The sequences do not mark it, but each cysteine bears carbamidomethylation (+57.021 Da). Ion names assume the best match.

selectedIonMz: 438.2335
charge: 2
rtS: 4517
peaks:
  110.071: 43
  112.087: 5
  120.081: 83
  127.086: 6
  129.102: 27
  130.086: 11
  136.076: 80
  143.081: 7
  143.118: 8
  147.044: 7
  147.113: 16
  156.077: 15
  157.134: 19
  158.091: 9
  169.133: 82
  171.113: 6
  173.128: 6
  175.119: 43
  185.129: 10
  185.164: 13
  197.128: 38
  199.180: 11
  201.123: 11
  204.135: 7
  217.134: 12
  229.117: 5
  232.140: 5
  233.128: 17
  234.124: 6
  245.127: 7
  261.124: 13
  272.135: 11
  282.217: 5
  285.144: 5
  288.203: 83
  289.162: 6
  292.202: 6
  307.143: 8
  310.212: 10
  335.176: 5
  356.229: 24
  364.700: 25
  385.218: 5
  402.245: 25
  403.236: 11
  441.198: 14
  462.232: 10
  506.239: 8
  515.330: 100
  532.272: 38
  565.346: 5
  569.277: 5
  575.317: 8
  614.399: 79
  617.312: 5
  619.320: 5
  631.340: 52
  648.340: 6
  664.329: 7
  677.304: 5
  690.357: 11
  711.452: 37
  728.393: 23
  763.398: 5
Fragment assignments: 175.119 y1, 288.203 y2, 532.272 y4, 631.340 y5, 728.393 y6, 364.700 y6^2, 245.127 b2, 158.091 y1-NH3, 385.218 y3-H2O, 217.134 a2, 441.198 int. PVED, 112.087 Imm-R-NH3, 120.081 Imm-F
Candidate peptides: {"FPVEDIR": "99%"}
Modifications: none | Formula: C40H62N10O12 | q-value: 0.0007 | Protein match: Translation factor Guf1, mitochondrial (Guf1, Q8C3X4) | Residues: 45-51 | Protein's organism: Mus musculus | Order taken from the database: E4-D5
Probably mixed in: YPVLINR, charge 2, m/z 437.76; its peaks: 261.124 b2, 289.162 y2, 402.245 y3, 515.330 y4, 614.399 y5, 711.452 y6

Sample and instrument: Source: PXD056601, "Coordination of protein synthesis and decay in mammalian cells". The biological source of the sample is Mus musculus. Digestion protease: trypsin. Note that the data were acquired on Orbitrap Exploris 480 with HCD fragmentation.